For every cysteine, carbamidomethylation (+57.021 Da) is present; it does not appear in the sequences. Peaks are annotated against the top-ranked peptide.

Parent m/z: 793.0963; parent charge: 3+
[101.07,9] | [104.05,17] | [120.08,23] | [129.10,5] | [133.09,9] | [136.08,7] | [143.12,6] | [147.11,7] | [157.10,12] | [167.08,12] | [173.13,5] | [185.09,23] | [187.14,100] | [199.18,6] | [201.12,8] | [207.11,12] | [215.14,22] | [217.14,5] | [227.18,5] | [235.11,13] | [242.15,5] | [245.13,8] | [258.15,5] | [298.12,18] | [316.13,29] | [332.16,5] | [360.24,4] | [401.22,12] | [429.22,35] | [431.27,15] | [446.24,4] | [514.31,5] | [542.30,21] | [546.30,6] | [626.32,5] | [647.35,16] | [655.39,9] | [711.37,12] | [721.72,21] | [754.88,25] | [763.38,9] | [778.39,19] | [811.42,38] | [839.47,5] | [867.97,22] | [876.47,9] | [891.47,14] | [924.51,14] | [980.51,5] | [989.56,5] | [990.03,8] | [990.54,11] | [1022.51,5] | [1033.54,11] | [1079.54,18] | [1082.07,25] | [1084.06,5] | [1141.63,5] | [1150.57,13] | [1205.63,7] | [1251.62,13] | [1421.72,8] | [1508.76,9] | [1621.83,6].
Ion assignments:
mz,ion
104.05,M immonium
129.10,y1-H2O
147.11,y1
157.10,int(PS-CO)
167.08,int(PS-H2O)
173.13,int(LS-CO)
185.09,int(PS)
187.14,a2
199.18,int(LI-CO)
201.12,int(LS)
215.14,b2
217.14,int(ML-CO)
227.18,int(LI)
245.13,int(ML)
258.15,int(LSG)
298.12,int(PSM-H2O)
316.13,int(PSM)
332.16,int(SML)
360.24,y3
429.22,int(LPSM)
431.27,y4
446.24,y8++
542.30,int(PSMLI)
546.30,y5
626.32,y12++
647.35,y6
655.39,int(PSMLIL)
711.37,y14++
721.72,y21+++
754.88,y15++
778.39,y7
811.42,y16++
867.97,y17++
891.47,y8
924.51,y18++
990.03,y19++
990.54,y19++ 13C
1022.51,y9
1033.54,y20++
1079.54,y10
1082.07,y21++
1150.57,y11
1251.62,y12
1421.72,y14
1508.76,y15
1621.83,y16
Candidate: TLPSMLILSGLTAGMLMTDAGRK
ID confidence: 99%
Modifications: none | Elemental formula: C102H181N27O31S3 | Error: +3.9 ppm | Share of listed intensity explained: 82% | Bond coverage: 19 of 22

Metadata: The sample was sourced from Homo sapiens. The sample: material: cell line; strain: TOV112D. Peptides were produced with trypsin as the protease. Fragmentation was carried out by HCD.